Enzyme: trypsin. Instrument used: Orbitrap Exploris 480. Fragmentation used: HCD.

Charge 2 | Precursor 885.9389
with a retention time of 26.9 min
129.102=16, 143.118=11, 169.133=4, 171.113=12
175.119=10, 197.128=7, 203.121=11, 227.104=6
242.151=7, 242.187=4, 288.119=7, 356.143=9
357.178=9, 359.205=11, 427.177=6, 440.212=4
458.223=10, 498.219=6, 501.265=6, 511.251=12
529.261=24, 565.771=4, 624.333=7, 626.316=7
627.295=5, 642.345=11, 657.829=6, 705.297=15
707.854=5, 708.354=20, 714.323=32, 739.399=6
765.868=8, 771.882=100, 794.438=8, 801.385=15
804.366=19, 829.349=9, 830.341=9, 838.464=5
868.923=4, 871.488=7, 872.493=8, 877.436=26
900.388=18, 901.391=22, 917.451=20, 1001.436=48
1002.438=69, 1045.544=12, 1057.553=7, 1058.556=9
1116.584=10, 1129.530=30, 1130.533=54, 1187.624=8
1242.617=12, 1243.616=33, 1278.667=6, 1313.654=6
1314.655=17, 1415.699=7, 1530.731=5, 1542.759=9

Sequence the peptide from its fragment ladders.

A precursor at m/z 885.9389 with charge 2+ means a neutral mass of 1769.863 Da.

We read the y series from the C-terminus, starting from water plus a proton (19.018):
y1 175.119: +156.101 = R
y? 627.295: +452.176 = a stretch of undetermined residues
y? 714.323: +87.028 = S
y? 829.349: +115.026 = D
y? 900.388: +71.039 = A
y? 1001.436: +101.048 = T
y? 1129.530: +128.094 = K
y? 1242.617: +113.087 = L/I
y? 1313.654: +71.037 = A
Remainder from the last y ion to MH+: 457.22 = a stretch of undetermined residues

b ions: N-terminus first, starting mass one proton (1.007):
b2 171.113: +170.106 = a gap, perhaps A + V, or G + L/I
b3 242.151: +71.038 = A
b4 357.178: +115.027 = D
b5 458.223: +101.045 = T
b6 529.261: +71.038 = A
b7 642.345: +113.084 = L/I
b9 871.488: +229.143 = a gap, perhaps K + T
b? 1057.553: +186.065 = a gap, perhaps W, or A + D, or E + G

Result: [170.106 Da]ADTALKTADS[452.176 Da]R, incomplete where a mass is shown. Read L as L or I.

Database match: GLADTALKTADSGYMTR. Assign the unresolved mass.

170.106: GL, 170.106 by calculation
452.176: GYMT, 452.173 by calculation
The peptide's calculated mass is 1769.862 Da.

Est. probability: 99%
Peak annotations:
143.118 → a2
171.113 → b2
175.119 → y1
242.151 → b3
288.119 → internal ADT
357.178 → b4
440.212 → b5-H2O
458.223 → b5
501.265 → a6
511.251 → b6-H2O
529.261 → b6
624.333 → b7-H2O
627.295 → y5
642.345 → b7
707.854 → y13++
714.323 → y6
829.349 → y7
871.488 → b9
872.493 → b9 M+1
900.388 → y8
1001.436 → y9
1057.553 → b11
1129.530 → y10
1242.617 → y11
1313.654 → y12